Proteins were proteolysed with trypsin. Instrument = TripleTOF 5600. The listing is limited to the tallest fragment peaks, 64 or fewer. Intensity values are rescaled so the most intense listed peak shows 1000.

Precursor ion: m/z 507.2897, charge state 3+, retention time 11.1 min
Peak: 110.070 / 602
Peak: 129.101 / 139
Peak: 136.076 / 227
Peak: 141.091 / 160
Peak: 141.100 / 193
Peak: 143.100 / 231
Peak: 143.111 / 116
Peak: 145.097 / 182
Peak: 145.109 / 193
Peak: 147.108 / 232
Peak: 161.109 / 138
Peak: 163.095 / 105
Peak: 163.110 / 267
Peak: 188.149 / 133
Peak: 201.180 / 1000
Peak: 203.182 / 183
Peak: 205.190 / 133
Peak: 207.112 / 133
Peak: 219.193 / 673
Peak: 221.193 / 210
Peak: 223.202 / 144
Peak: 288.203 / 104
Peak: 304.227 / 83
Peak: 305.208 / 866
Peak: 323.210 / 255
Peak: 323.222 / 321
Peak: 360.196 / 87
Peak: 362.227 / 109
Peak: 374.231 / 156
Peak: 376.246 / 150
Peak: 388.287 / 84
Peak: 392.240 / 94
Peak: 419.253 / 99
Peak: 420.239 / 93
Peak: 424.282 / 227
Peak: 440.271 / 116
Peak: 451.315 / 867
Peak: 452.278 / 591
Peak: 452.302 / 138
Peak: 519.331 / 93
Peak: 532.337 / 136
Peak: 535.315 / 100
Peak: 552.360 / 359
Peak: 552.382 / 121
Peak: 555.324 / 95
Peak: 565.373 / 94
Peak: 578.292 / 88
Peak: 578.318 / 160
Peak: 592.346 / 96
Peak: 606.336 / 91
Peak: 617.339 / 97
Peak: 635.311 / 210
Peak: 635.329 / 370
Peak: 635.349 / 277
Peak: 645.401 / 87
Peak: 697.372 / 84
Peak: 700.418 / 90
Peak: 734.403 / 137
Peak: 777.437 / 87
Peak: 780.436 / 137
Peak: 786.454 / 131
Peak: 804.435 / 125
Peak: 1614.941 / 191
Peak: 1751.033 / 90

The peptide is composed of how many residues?
Number of residues: 9.

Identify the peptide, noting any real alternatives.
(itraq8)-SN(deam)AGVSFTK(itraq8)
Confidence in the match: 95%
Close rivals: -

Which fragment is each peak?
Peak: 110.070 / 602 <unknown>
Peak: 129.101 / 139 <unknown>
Peak: 136.076 / 227 <unknown>
Peak: 141.091 / 160 <unknown>
Peak: 141.100 / 193 <unknown>
Peak: 143.100 / 231 <unknown>
Peak: 143.111 / 116 <unknown>
Peak: 145.097 / 182 <unknown>
Peak: 145.109 / 193 <unknown>
Peak: 147.108 / 232 <unknown>
Peak: 161.109 / 138 <unknown>
Peak: 163.095 / 105 <unknown>
Peak: 163.110 / 267 <unknown>
Peak: 188.149 / 133 <unknown>
Peak: 201.180 / 1000 <unknown>
Peak: 203.182 / 183 <unknown>
Peak: 205.190 / 133 <unknown>
Peak: 207.112 / 133 <unknown>
Peak: 219.193 / 673 <unknown>
Peak: 221.193 / 210 <unknown>
Peak: 223.202 / 144 <unknown>
Peak: 288.203 / 104 <unknown>
Peak: 304.227 / 83 <unknown>
Peak: 305.208 / 866 <intact tag>
Peak: 323.210 / 255 <unknown>
Peak: 323.222 / 321 <unknown>
Peak: 360.196 / 87 <unknown>
Peak: 362.227 / 109 <unknown>
Peak: 374.231 / 156 <unknown>
Peak: 376.246 / 150 <unknown>
Peak: 388.287 / 84 <unknown>
Peak: 392.240 / 94 <b1>
Peak: 419.253 / 99 <unknown>
Peak: 420.239 / 93 <unknown>
Peak: 424.282 / 227 <unknown>
Peak: 440.271 / 116 <unknown>
Peak: 451.315 / 867 <y1>
Peak: 452.278 / 591 <unknown>
Peak: 452.302 / 138 <unknown>
Peak: 519.331 / 93 <unknown>
Peak: 532.337 / 136 <unknown>
Peak: 535.315 / 100 <unknown>
Peak: 552.360 / 359 <y2>
Peak: 552.382 / 121 <unknown>
Peak: 555.324 / 95 <unknown>
Peak: 565.373 / 94 <unknown>
Peak: 578.292 / 88 <unknown>
Peak: 578.318 / 160 <b3>
Peak: 592.346 / 96 <unknown>
Peak: 606.336 / 91 <unknown>
Peak: 617.339 / 97 <unknown>
Peak: 635.311 / 210 <unknown>
Peak: 635.329 / 370 <b4>
Peak: 635.349 / 277 <unknown>
Peak: 645.401 / 87 <unknown>
Peak: 697.372 / 84 <unknown>
Peak: 700.418 / 90 <unknown>
Peak: 734.403 / 137 <b5>
Peak: 777.437 / 87 <unknown>
Peak: 780.436 / 137 <unknown>
Peak: 786.454 / 131 <y4>
Peak: 804.435 / 125 <unknown>
Peak: 1614.941 / 191 <unknown>
Peak: 1751.033 / 90 <unknown>